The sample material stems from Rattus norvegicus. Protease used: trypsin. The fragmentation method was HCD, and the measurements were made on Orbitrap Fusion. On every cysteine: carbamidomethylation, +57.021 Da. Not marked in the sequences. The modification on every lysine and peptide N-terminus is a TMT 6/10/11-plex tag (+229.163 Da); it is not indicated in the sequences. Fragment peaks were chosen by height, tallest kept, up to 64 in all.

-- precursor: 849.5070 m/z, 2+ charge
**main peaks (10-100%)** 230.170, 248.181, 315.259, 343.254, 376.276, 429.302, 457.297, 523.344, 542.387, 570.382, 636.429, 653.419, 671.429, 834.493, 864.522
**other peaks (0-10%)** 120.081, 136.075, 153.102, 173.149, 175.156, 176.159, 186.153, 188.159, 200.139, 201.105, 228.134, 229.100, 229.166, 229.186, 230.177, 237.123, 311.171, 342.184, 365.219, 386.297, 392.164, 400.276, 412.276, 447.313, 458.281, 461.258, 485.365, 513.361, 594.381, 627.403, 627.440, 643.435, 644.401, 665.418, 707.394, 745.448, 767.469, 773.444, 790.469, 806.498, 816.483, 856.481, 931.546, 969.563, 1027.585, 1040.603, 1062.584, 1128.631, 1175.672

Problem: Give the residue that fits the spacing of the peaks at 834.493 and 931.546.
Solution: The interval measures 97.053 and matches proline (P), residue mass 97.053.

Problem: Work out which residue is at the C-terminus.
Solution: Lysine, written K.

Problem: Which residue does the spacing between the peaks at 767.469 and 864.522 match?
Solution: The peaks are 97.053 apart, matching proline (P) with residue mass 97.053.

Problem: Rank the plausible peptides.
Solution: LNITYPMLFK
Match probability: 99%

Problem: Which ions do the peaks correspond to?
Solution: imm. F 120.08, imm. Y 136.08, internal NI-CO 200.14, internal PM-CO 201.11, internal NI 228.13, internal PM 229.10, whole tag 230.17, a1 315.26, internal PML 342.18, b1 343.25, y1 376.28, internal YPM 392.16, a2 429.30, b2 457.30, y2 523.34, a3 542.39, b3 570.38, y3 636.43, a4 643.44, b4-H2O 653.42, b4 671.43, y4 767.47, a5 806.50, b5-H2O 816.48, b5 834.49, y5 864.52, b6 931.55, y6 1027.59, b7 1062.58, y7 1128.63, b8 1175.67

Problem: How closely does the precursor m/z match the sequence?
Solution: The deviation from the calculated m/z of 849.5069 is +0.2 ppm.